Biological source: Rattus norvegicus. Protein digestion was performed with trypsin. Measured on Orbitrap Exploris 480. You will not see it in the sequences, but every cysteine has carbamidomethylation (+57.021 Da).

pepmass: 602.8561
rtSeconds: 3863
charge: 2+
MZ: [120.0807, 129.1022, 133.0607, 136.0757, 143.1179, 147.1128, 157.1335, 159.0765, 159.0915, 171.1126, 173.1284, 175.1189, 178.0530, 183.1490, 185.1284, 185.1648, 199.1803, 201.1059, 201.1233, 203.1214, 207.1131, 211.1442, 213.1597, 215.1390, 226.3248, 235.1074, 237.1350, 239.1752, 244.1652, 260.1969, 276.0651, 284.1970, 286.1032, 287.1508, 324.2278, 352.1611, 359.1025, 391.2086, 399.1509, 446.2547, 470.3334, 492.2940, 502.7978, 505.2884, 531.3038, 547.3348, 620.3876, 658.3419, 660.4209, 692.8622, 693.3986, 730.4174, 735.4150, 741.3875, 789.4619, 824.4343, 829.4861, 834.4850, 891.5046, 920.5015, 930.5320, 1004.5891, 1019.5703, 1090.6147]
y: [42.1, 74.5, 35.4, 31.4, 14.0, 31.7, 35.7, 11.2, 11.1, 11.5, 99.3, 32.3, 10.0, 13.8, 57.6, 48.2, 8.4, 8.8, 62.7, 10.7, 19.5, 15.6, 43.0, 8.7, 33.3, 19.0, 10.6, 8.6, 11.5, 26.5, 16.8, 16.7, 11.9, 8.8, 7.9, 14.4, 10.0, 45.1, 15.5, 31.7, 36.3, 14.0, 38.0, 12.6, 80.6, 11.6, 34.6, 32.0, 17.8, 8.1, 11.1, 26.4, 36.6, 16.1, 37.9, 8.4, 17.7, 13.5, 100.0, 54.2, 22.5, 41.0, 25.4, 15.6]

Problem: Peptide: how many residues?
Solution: Its length is 11 residues.

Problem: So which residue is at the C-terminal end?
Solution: Arginine, R.

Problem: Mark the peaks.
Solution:
* 891.50 = y8+
* 173.13 = a2+
* 201.12 = b2+
* 120.08 = imm F
* 1004.59 = y9+
* 502.80 = y9++
* 735.42 = y6+
* 620.39 = y5+
* 175.12 = y1+
* 446.25 = y8++
* 284.20 = internal LIG
* 492.29 = y4+
* 834.49 = y7+

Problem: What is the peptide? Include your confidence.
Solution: SLIGVDKFLGR
Certainty: very strong